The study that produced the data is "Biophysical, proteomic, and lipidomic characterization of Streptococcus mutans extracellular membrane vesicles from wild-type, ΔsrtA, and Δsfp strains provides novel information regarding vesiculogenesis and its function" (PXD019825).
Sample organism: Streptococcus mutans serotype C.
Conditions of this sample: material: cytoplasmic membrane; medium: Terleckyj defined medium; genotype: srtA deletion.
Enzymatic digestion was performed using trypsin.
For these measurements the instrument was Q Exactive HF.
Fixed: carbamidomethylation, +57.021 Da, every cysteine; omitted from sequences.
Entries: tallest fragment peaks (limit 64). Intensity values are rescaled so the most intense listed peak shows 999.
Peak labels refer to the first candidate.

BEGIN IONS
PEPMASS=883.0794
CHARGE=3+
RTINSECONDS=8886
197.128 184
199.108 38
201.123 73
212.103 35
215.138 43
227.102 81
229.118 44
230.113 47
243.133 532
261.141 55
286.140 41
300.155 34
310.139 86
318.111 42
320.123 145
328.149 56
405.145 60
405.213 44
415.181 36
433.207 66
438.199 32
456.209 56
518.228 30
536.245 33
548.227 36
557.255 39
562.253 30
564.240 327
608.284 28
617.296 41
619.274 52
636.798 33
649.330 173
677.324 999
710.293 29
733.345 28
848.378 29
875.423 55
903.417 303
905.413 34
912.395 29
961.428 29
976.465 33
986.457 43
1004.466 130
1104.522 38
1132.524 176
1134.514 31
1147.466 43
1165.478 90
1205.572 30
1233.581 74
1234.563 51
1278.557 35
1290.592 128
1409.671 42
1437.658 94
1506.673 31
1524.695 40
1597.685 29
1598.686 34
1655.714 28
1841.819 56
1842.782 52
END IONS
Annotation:
261.14	y2 +EL
564.24	b4
677.32	b5 +L
903.42	b7 +PE
1004.47	b8 +T
1132.52	b9 +Q
1233.58	b10 +T
617.30	b10(2+)
1290.59	b11 +G
1437.66	b12 +F
1524.70	b13 +S
1655.71	b14 +M
243.13	y2-H2O
986.46	b8-H2O
608.28	b10-H2O(2+)
636.80	b11-H2O(2+)
1506.67	b13-H2O
912.40	b16-H2O(2+)
536.25	a4
649.33	a5
875.42	a7
976.47	a8
1104.52	a9
1205.57	a10
1409.67	a12
199.11	int PE-CO
201.12	int DL-CO
212.10	int TQ-H2O
227.10	int PE
229.12	int DL
230.11	int TQ
286.14	int GDI
300.16	int ADL
310.14	int PET-H2O
318.11	int MAD
320.12	int FGD
328.15	int PET
405.15	int SMAD
415.18	int GDIE
433.21	int DLFG
456.21	int PETQ
557.26	int PETQT
Proposed peptide: RDYELPETQTGFSMADLFGDIEL (prob. 0.99)
Calculated monoisotopic mass: 2646.2159 Da; Share of listed intensity explained: 81%; Bonds covered: 11 of 22; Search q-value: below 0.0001; Protein match: 30S ribosomal protein S1 (rpsA, A0AAX1K3H4); Taxon: Streptococcus mutans; Neutral mass: 2646.216 Da